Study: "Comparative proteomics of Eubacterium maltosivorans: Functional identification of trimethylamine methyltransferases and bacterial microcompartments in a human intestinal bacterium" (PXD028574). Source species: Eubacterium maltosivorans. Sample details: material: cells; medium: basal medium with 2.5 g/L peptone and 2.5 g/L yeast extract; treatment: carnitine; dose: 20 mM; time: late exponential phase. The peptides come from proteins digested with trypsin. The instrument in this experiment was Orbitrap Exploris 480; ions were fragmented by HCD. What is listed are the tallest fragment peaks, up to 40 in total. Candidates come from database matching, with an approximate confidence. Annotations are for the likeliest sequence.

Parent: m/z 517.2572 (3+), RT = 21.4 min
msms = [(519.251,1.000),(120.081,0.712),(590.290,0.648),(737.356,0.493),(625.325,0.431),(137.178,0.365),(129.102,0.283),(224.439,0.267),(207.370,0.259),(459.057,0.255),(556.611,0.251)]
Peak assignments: 519.251 -> y5; 590.290 -> y6 +A; 737.356 -> y7 +F; 120.081 -> F immonium
Assignment: STPTGAVAQFAASGER (0.60)